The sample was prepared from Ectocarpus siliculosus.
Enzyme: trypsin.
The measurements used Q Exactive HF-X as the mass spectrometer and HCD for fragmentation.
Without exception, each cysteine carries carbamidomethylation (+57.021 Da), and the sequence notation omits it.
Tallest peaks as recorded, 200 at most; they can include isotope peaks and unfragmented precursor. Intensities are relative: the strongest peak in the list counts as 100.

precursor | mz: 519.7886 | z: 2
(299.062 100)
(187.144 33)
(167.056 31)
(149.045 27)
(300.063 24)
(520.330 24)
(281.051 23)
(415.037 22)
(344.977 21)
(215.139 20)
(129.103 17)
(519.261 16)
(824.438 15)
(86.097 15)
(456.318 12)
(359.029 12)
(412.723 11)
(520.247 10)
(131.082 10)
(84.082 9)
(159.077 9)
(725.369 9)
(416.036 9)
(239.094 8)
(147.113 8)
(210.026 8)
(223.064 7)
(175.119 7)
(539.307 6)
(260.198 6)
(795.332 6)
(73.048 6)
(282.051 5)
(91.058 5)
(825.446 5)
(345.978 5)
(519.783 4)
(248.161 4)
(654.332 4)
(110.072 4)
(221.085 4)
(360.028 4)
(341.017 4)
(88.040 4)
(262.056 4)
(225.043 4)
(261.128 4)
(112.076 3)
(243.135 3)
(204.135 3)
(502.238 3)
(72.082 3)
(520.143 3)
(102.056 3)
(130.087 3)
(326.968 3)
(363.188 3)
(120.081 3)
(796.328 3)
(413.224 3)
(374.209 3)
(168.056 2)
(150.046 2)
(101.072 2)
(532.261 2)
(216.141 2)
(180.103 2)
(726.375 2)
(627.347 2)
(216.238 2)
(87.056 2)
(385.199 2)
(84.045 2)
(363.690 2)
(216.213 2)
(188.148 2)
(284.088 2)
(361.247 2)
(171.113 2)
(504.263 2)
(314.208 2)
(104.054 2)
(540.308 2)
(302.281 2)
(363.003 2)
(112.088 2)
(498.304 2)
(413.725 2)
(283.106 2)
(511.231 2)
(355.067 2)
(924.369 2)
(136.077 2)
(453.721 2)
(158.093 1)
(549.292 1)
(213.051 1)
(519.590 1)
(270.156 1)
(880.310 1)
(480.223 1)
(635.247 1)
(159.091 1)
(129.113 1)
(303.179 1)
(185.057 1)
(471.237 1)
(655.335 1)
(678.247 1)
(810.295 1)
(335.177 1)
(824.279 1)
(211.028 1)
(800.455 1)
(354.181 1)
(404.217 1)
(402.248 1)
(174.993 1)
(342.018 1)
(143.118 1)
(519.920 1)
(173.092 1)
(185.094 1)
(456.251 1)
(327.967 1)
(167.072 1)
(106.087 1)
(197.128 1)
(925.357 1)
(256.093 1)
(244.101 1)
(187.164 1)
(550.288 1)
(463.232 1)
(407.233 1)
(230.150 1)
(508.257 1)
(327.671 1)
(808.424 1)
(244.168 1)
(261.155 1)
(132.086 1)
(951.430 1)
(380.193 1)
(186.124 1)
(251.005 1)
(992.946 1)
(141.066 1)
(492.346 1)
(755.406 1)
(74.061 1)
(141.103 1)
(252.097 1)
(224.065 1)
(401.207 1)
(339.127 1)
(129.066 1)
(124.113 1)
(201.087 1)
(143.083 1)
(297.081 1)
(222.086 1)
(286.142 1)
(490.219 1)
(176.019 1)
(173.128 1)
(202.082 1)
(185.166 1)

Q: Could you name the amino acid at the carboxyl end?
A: Arginine [R].

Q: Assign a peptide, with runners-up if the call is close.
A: TIVADHVQR
Confidence in the match: 0.99

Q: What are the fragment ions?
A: 72.08 = imm. V | 74.06 = a1 | 84.05 = imm. Q-NH3 | 86.10 = imm. L/I | 88.04 = imm. D | 101.07 = imm. Q | 110.07 = imm. H | 112.09 = imm. R-NH3 | 129.11 = imm. R | 158.09 = y1-NH3 | 175.12 = y1 | 187.14 = a2 | 188.15 = a2 iso1 | 197.13 = b2-H2O | 215.14 = b2 | 216.14 = b2 iso1 | 270.16 = y4(2+) | 286.14 = int VAD | 303.18 = y2 | 314.21 = b3 | 327.67 = y5(2+) | 354.18 = y6-H2O(2+) | 363.19 = y6(2+) | 363.69 = y6(2+) iso1 | 402.25 = y3 | 412.72 = y7(2+) | 413.22 = y7(2+) iso1 | 413.73 = y7(2+) iso2 | 480.22 = int DHVQ | 539.31 = y4 | 540.31 = y4 iso1 | 654.33 = y5 | 655.34 = y5 iso1 | 725.37 = y6 | 726.38 = y6 iso1 | 824.44 = y7 | 825.45 = y7 iso1

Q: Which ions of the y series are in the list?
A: y1, y2, y3, y4, y5, y6 and y7.

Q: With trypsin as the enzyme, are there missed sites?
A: None.

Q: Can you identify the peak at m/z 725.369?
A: Identity of m/z 725.369: y6 - the last 6 residues (ADHVQR), charge 1+.